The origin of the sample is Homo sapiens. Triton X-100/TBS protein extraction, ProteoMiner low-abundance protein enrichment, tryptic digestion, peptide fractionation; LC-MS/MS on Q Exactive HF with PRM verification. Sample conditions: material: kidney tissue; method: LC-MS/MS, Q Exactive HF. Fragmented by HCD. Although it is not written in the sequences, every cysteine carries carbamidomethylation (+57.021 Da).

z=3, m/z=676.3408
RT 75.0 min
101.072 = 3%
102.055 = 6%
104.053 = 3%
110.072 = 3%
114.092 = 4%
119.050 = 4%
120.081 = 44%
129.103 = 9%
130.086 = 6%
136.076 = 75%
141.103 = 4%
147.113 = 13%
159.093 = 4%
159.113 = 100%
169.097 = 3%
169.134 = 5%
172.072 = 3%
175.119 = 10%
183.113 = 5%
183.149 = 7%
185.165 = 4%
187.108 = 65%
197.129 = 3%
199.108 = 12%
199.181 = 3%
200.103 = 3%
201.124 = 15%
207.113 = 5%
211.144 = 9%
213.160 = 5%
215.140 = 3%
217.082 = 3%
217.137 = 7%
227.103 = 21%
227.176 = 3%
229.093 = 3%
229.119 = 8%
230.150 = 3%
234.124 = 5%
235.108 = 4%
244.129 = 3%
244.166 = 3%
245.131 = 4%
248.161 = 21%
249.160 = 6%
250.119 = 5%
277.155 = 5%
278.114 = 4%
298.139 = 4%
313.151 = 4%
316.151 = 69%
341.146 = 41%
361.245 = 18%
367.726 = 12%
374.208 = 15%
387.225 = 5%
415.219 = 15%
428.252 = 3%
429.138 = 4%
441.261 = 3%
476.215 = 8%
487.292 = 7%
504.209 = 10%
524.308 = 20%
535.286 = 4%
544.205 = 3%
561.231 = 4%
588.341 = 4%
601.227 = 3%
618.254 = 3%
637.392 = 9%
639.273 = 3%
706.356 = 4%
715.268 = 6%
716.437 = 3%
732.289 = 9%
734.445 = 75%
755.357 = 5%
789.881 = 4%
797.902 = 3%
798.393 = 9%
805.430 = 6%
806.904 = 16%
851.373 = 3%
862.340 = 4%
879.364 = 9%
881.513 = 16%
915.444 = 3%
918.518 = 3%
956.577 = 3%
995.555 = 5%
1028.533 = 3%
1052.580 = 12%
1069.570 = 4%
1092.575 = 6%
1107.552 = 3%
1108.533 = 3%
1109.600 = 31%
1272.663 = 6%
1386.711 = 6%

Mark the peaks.
y1 +K at 147.113; y2 +T at 248.161; y3 +L at 361.245; y4 +Y at 524.308; y5 +L at 637.392; y6 +P at 734.445; y6^2+ at 367.726; y7 +F at 881.513; y7^2+ at 441.261; y8 +N at 995.555; y9 +G at 1052.580; y10 +G at 1109.600; y11 +Y at 1272.663; y12 +N at 1386.711; y14^2+ +PE at 806.904; b2 +SV at 187.108; b3 +E at 316.151; b4 +V at 415.219; b7 +PEN at 755.357; y1-H2O at 129.103; y1-NH3 at 130.086; y2-H2O at 230.150; y6-H2O at 716.437; y10-NH3 at 1092.575; y14-H2O^2+ at 797.902; y14-NH3^2+ at 798.393; b2-H2O at 169.097; b3-H2O at 298.139; a2 at 159.113; a4 at 387.225; internal VP-CO at 169.134; internal GN at 172.072; internal PL-CO at 183.149; internal VP at 197.129; internal PE-CO at 199.108; internal VE-CO at 201.124; internal PL at 211.144; internal LT at 215.140; internal PE at 227.103; internal GGN at 229.093; internal VE at 229.119; internal LY-CO at 249.160; internal NY-CO at 250.119; internal LY at 277.155; internal NY at 278.114; internal PEN at 341.146; internal PLY at 374.208; internal PLYL at 487.292; internal PENY at 504.209; internal PENYG at 561.231; internal PLYLT at 588.341; internal PENYGG at 618.254; imm. E at 102.055; imm. F at 120.081; imm. Y at 136.076

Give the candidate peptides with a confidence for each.
SVEVPENYGGNFPLYLTK
Probability: 0.99
Next best: -

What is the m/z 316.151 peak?
m/z 316.151: b3, the first 3 residues (SVE), charge 1+.

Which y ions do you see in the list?
y1, y2, y3, y4, y5, y6, y7, y8, y9, y10, y11, y12 and y14.

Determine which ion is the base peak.
m/z 159.113 is due to a2, that is, the first 2 residues (SV), charge 1+, minus CO.